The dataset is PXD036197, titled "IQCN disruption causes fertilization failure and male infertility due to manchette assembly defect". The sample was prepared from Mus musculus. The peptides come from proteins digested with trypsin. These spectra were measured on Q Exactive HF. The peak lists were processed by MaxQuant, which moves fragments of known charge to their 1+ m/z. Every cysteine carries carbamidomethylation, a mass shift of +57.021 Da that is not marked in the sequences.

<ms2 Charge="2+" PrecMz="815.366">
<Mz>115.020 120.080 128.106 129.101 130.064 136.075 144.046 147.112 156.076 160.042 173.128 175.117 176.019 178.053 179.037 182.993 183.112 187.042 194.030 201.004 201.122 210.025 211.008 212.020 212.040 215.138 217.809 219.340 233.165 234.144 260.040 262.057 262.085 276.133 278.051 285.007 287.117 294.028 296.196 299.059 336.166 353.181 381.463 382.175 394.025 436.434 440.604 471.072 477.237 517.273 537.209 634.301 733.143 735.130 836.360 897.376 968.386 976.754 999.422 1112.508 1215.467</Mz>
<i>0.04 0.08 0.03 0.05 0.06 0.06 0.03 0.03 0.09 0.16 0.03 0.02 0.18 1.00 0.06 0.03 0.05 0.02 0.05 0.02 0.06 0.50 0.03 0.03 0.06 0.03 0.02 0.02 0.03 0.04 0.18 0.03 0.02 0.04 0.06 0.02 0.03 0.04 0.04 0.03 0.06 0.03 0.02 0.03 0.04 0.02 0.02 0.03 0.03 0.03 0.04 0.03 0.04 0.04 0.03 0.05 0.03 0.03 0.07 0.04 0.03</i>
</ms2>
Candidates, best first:
#1 VTITCSASSSVSYMH (prob. 0.85)
#2 none of these (prob. 0.15)
Explained intensity: 12%
Backbone bonds with an ion: 6 of 14
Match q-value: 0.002
Residues the ladder does not order: V1-T2, I3-T4, C5-A7, S8-V11, S12-Y13
Marked peaks: 136.075 -> imm. Y; 156.076 -> y(1)+; 173.128 -> a(2)+; 183.112 -> b(2)-H2O+; 201.122 -> b(2)+; 287.117 -> y(2)+; 296.196 -> b(3)-H2O+; 537.209 -> y(4)+; 897.376 -> y(8)+; 1215.467 -> y(11)+